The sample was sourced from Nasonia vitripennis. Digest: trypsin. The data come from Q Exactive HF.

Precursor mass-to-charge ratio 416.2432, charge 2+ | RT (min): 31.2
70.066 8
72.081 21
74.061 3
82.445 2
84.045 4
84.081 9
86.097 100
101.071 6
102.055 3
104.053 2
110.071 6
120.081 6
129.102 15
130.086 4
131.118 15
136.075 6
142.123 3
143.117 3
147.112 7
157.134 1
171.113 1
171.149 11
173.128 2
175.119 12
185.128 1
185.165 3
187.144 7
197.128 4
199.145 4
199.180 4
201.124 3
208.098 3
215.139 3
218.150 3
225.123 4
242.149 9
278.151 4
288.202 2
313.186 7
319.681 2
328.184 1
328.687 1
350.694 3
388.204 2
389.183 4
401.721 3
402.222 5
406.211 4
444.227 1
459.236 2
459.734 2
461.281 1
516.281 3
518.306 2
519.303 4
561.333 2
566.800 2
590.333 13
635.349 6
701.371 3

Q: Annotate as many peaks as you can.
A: {"147.112": "y_1", "278.151": "y_2", "406.211": "y_3", "590.333": "y_5", "242.149": "b_2", "313.186": "b_3", "129.102": "y_1-18", "130.086": "y_1-17", "388.204": "y_3-18", "389.183": "y_3-17", "701.371": "y_6-17", "225.123": "b_2-17", "157.134": "internal-AI-28", "185.128": "internal-AI", "444.227": "internal-AIQM", "84.045": "imm(Q-17)", "84.081": "imm(K-17)", "86.097": "imm(L/I)", "101.071": "imm(Q)", "104.053": "imm(M)"}

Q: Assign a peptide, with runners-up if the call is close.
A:
1. LQAIQMK (very strong, 99%)

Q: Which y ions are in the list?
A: y1, y2, y3 and y5.

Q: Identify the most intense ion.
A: m/z: 86.097 | Ion: imm(L/I) | Description: the immonium ion of leucine or isoleucine

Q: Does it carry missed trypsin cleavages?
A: None.